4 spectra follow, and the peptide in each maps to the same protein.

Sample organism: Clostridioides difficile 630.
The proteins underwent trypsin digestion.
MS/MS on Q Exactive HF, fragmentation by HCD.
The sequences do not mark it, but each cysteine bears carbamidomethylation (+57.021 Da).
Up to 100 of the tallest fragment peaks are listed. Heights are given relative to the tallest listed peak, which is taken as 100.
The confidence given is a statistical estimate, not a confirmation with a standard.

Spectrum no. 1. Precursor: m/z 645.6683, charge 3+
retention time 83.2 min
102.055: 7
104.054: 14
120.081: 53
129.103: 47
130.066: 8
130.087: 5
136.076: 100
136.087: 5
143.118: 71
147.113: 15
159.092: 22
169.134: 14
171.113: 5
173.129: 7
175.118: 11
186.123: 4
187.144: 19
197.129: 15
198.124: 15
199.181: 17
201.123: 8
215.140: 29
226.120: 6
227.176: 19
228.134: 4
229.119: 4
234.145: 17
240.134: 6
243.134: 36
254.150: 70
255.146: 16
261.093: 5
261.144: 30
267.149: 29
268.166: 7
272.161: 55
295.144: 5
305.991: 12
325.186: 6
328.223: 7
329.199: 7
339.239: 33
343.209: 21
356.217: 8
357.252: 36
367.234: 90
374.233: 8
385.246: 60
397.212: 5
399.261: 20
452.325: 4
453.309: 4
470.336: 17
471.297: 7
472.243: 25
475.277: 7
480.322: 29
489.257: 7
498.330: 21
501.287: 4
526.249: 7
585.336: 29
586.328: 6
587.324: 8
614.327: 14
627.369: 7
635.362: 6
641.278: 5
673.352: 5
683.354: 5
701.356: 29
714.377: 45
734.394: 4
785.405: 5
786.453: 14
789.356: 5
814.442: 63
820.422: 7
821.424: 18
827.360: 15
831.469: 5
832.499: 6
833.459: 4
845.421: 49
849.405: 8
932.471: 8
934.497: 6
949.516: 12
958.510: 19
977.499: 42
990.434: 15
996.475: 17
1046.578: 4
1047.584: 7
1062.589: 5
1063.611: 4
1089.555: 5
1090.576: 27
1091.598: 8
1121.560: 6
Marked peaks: 102.055 (imm E), 104.054 (imm M), 136.076 (imm Y), 175.118 (y1), 255.146 (y2-NH3), 343.209 (y3), 489.257 (b8²⁺), 585.336 (y5), 586.328 (a5), 614.327 (b5), 683.354 (b6-H2O), 701.356 (b6), 714.377 (y6), 814.442 (b7), 845.421 (y7), 949.516 (a8), 958.510 (y8), 977.499 (b8), 1062.589 (a9), 1090.576 (b9), 1121.560 (y9)
Proposed sequence: RQLTDSIYLMEIEAPR, probability 0.90

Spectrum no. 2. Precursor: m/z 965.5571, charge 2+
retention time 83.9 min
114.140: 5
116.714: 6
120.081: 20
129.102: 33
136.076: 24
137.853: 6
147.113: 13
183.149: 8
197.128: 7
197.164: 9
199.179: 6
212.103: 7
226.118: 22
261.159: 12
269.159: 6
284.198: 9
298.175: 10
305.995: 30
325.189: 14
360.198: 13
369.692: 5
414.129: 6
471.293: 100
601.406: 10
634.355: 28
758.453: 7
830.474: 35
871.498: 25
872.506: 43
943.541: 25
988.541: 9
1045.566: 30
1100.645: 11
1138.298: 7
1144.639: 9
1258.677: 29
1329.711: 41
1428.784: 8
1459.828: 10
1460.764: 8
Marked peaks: 120.081 (imm F), 129.102 (y1-H2O), 136.076 (imm Y), 147.113 (y1), 197.128 (internal PV), 226.118 (internal PQ), 261.159 (internal LF), 325.189 (internal PQV), 471.293 (y4), 601.406 (b5), 634.355 (y5), 830.474 (y7), 988.541 (y9), 1045.566 (y10), 1100.645 (b12), 1144.639 (y11), 1258.677 (y13), 1329.711 (y14), 1428.784 (y15), 1459.828 (b15)
Proposed sequence: KILFVAGGVGSAPVYPQVK, probability 0.99

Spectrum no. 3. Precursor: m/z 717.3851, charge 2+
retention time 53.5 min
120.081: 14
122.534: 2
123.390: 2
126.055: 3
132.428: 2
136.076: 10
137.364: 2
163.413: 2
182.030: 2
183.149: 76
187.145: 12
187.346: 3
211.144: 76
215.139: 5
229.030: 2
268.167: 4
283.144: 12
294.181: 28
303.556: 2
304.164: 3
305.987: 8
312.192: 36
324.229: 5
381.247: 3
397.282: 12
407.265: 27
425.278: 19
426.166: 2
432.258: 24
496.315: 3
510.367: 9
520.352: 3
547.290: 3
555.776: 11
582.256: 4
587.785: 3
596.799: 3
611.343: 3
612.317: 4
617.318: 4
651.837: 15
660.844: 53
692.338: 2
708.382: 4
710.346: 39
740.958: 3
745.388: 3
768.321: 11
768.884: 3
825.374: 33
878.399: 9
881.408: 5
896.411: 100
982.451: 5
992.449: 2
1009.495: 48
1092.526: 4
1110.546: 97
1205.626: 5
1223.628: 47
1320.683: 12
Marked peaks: 136.076 (imm Y), 183.149 (a2), 187.145 (internal LT-CO), 211.144 (b2), 215.139 (internal LT), 294.181 (internal PLT-H2O), 312.192 (internal PLT), 324.229 (b3), 397.282 (a4), 407.265 (b4-H2O), 425.278 (b4), 432.258 (y3), 496.315 (internal PLTIA), 520.352 (b5-H2O), 547.290 (y4), 555.776 (y9²⁺), 611.343 (internal PLTIAD), 612.317 (y10²⁺), 651.837 (y11-H2O²⁺), 660.844 (y11²⁺), 692.338 (y5-H2O), 708.382 (precursor-H2O²⁺), 710.346 (y5), 825.374 (y6), 878.399 (y7-H2O), 896.411 (y7), 1009.495 (y8), 1092.526 (y9-H2O), 1110.546 (y9), 1205.626 (y10-H2O), 1223.628 (y10), 1320.683 (y11)
Proposed sequence: IPLTIADYDREK, probability 0.99

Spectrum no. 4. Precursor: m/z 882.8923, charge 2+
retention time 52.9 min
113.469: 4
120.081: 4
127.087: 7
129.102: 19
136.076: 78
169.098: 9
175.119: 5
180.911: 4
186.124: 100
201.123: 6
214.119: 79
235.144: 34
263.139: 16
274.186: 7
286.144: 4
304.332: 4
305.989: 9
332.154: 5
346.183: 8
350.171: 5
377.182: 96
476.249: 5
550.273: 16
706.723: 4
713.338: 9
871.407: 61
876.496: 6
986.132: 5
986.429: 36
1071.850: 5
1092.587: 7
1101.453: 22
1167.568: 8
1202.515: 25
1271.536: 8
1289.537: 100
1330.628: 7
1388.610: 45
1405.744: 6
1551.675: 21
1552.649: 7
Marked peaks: 120.081 (imm F), 136.076 (imm Y), 175.119 (y1), 186.124 (a2), 214.119 (b2), 235.144 (internal VY-CO), 263.139 (internal VY), 346.183 (y3), 350.171 (internal YVS), 377.182 (b3), 476.249 (b4), 550.273 (y5), 713.338 (y6), 871.407 (y8), 986.429 (y9), 1101.453 (y10), 1202.515 (y11), 1271.536 (y12-H2O), 1289.537 (y12), 1388.610 (y13), 1551.675 (y14)
Proposed sequence: NVYVSTDDGTYGFNGR, probability 0.99

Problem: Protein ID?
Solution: Ferredoxin--NADP(+) reductase subunit alpha (CD630_15360, Q18C55).

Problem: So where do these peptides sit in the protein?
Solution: RQLTDSIYLMEIEAPR (9-24), IPLTIADYDREK (46-57), KILFVAGGVGSAPVYPQVK (108-126), NVYVSTDDGTYGFNGR (159-174).

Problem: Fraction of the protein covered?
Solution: 63 out of 297 residues (21%).